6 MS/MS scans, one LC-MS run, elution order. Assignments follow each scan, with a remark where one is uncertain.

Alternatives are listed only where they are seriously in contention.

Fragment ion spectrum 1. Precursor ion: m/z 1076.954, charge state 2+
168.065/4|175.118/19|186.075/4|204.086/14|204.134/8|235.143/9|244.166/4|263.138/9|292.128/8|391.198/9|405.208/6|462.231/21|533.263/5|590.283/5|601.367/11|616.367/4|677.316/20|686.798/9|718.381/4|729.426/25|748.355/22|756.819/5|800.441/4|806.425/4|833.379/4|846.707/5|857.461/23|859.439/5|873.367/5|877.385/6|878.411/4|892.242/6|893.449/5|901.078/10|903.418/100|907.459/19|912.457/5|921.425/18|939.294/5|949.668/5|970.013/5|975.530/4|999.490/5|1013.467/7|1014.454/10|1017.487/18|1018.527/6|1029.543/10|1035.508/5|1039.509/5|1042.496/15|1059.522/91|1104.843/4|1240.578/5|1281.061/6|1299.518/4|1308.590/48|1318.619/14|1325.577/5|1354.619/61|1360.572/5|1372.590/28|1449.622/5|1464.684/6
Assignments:
204.13  y2
405.21  y5
533.26  y7
263.14  b2
391.20  b3
462.23  b4
877.39  b9
235.14  a2
Match: VYQAGGM(ox)PGGM(ox)HEASDAGGGSGK
Confidence: 90%

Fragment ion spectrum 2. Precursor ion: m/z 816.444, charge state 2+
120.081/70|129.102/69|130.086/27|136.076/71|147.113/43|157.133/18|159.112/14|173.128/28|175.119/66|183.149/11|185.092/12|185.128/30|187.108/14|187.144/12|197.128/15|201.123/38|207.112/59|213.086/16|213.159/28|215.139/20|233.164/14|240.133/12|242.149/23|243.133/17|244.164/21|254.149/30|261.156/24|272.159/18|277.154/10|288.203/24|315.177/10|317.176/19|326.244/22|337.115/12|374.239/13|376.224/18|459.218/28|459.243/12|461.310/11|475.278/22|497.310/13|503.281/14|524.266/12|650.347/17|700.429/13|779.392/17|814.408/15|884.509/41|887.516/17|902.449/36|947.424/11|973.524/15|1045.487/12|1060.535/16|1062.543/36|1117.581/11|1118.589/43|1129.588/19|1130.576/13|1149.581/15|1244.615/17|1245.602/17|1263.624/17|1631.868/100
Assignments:
175.12  y1
475.28  y4
201.12  b2
947.42  y9-NH3
173.13  a2
1631.87  prec
Match: SILQLISTGEDGSRR
Confidence: 60%
Apparently also in the isolation window: LASVNSPSVEFEIGGK, charge 2, m/z 817.42; its peaks: y1 147.11, b2 185.13, y3 261.16, b3 272.16, y4 374.24, y5 503.28, y6 650.35, y7 779.39, y10 1062.54, y11 1149.58, y12 1263.62

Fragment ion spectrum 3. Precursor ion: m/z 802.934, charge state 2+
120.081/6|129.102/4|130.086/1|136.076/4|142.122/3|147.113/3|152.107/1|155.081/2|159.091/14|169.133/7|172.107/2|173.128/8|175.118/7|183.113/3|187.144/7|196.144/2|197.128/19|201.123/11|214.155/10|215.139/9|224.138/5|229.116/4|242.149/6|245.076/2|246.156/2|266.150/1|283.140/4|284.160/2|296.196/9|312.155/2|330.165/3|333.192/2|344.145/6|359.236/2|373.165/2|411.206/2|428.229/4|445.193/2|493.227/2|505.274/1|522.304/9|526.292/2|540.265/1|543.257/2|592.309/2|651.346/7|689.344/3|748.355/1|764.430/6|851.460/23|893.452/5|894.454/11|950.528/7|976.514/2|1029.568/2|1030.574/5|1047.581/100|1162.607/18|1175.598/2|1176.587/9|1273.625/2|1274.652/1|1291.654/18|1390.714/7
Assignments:
175.12  y1
246.16  y2
359.24  y3
522.30  y4
651.35  y5
764.43  y6
851.46  y7
950.53  y8
1047.58  y9
1162.61  y10
1291.65  y11
1390.71  y12
215.14  b2
505.27  y4-NH3
1029.57  y9-H2O
197.13  b2-H2O
296.20  b3-H2O
540.27  b5-H2O
187.14  a2
173.13  int TV-CO
183.11  int TV-H2O
201.12  int TV
229.12  int VE
245.08  int ED
266.15  int PVS-H2O
284.16  int PVS
312.16  int DPV
330.17  int TVE
344.15  int VED
445.19  int TVED
493.23  int SLEY
689.34  int PVSLEY
136.08  Y immonium
Match: LTVEDPVSLEYIAR
Confidence: 99%

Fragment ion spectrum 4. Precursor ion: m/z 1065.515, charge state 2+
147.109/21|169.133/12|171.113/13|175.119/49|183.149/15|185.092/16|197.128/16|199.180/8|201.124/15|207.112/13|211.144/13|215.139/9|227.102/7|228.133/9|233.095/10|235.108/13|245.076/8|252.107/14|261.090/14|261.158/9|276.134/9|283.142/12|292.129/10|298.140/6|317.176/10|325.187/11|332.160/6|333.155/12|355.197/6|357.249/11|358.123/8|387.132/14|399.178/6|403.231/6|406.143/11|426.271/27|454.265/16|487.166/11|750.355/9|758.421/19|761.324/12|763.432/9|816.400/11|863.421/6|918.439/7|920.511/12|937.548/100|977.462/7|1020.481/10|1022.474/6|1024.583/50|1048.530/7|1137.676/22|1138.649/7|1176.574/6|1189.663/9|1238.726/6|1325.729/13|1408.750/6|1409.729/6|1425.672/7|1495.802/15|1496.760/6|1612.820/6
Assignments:
175.12  y1
403.23  y3
937.55  y8
1024.58  y9
1137.68  y10
1238.73  y11
1325.73  y12
261.09  b2
920.51  y8-NH3
406.14  b3-H2O
233.10  a2
325.19  int PNL
Match: EMYFSM(ox)STLSPPNLIIDR
Confidence: 90%

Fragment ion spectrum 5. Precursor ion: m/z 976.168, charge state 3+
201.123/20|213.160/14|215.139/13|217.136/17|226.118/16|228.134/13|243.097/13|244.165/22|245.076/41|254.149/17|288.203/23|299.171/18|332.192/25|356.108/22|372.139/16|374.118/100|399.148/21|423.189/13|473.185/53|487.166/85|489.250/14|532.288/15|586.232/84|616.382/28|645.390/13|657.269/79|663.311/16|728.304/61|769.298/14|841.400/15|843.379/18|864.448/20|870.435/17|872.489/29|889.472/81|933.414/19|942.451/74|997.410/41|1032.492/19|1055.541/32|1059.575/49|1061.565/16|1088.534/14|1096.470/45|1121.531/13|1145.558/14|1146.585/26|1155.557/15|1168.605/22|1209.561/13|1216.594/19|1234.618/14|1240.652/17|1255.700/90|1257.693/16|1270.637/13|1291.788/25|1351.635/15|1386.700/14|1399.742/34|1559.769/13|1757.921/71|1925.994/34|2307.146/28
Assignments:
288.20  y2
616.38  y6
889.47  y9
1059.58  y11
1255.70  y13
1399.74  y15
1559.77  y16
843.38  b10
942.45  b11
1055.54  b12
1168.61  b13
228.13  int GIG
254.15  int PVG
Match: LPGGSSSGEAVLLAQC(cam)GSPVGIGTDIAGSIR
Confidence: 90%

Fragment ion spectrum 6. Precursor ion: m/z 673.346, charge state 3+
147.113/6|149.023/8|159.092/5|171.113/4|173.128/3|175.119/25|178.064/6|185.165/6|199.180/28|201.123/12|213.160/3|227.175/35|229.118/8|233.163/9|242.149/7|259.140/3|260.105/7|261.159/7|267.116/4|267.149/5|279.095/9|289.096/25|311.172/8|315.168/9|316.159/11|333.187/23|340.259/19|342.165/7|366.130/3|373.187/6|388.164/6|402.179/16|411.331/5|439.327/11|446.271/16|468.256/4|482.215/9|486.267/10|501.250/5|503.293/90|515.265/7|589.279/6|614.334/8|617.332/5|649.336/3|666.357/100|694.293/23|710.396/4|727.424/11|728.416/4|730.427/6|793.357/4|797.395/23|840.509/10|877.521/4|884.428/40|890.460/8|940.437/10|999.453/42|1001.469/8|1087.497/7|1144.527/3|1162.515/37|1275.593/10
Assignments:
175.12  y1
333.19  y3
446.27  y4
503.29  y5
666.36  y6
227.18  b2
340.26  b3
439.33  b4
259.14  y2-NH3
316.16  y3-NH3
486.27  y5-NH3
649.34  y6-NH3
710.40  b6-NH3
199.18  a2
411.33  a4
171.11  int GL
185.17  int LV-CO
213.16  int LV
242.15  int QL
260.11  int VC(cam)
279.10  int YD
289.10  int C(cam)Q
366.13  int YDS
373.19  int LVC(cam)
388.16  int VC(cam)Q
402.18  int C(cam)QL
501.25  int LVC(cam)Q
Match: LLLVC(cam)QLYDSM(ox)YGLGTR
Confidence: 90%

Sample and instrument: The sample originates from Schistosoma mansoni. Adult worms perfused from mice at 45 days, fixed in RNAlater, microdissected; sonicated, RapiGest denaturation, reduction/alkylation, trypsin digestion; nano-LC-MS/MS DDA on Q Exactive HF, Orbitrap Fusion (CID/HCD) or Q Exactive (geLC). Sample details: material: male head; time: adult, 45 days after mouse infection; sex: male. For digestion, trypsin was used.